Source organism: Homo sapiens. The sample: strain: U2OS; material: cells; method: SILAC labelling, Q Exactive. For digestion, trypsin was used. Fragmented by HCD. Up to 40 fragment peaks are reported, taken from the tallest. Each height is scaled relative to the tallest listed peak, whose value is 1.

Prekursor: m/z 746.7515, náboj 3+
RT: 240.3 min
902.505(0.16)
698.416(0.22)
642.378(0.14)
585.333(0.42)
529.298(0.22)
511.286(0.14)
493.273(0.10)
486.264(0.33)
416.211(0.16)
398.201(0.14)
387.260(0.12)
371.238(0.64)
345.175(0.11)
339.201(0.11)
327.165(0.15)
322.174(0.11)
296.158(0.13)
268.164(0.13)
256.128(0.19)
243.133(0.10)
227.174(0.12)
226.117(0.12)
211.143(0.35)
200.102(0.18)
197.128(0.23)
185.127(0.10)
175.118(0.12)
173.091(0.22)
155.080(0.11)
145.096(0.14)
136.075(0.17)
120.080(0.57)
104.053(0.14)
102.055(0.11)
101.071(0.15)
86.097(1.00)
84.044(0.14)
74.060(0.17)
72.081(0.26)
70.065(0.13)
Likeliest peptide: PGTALVLLEAQAATGFVIDPVR [very likely, 90%]
Modifications: none | Chemical formula: C102H168N26O30 | Explained intensity: 68% | Stretches of unproven order: P1-G2, L5-T14, G15-F16, V17-I18, P20-V21
Marked peaks: imm(P) = 70.065 | imm(V) = 72.081 | imm(T) = 74.060 | imm(E-H2O) = 84.044 | imm(L/I) = 86.097 | imm(Q) = 101.071 | imm(E) = 102.055 | imm(F) = 120.080 | internal-TA-CO = 145.096 | b2 = 155.080 | internal-TA = 173.091 | y1 = 175.118 | internal-AL = 185.127 | internal-PV = 197.128 | internal-AQ = 200.102 | internal-LL = 227.174 | internal-LE = 243.133 | b3 = 256.128 | b4 = 327.165 | y3 = 371.238 | y4 = 486.264 | y9-H2O²⁺ = 493.273 | y6 = 698.416 | y8 = 902.505